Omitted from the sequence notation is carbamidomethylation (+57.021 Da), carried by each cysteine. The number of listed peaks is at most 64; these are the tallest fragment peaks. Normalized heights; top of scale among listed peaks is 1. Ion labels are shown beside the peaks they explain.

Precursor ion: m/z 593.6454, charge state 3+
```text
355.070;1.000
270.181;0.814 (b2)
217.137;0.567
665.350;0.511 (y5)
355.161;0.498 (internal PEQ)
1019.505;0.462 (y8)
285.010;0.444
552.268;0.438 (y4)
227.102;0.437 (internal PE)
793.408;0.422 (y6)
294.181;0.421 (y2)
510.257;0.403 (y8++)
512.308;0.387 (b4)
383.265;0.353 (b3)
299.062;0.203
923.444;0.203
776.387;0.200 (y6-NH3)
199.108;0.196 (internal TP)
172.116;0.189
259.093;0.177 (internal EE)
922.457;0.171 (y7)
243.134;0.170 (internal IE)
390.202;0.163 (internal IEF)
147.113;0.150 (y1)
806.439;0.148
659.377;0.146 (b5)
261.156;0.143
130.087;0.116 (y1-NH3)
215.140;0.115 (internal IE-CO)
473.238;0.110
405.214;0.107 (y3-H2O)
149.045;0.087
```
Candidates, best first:
1. [Formyl]-IKIEFTPEQIEEFK (prob. 55%)
2. IK[Formyl]IEFTPEQIEEFK (prob. 30%)
Protein: Myosin light chain 3 (Myl3, P09542) | Observed mass: 1777.914 Da

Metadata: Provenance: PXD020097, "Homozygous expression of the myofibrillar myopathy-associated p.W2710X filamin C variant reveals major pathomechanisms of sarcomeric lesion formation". Organism of origin: Mus musculus. The study examines homozygous knock-in mice carrying the myofibrillar myopathy-associated filamin C p.W2711X truncation to uncover mechanisms of sarcomeric lesion formation. Type I and type II fibers were laser-microdissected from soleus muscle of homozygous and wild-type mice and compared by label-free spectral-counting proteomics. Proteins were cut into peptides with trypsin. The experiment used Q Exactive as its mass spectrometer.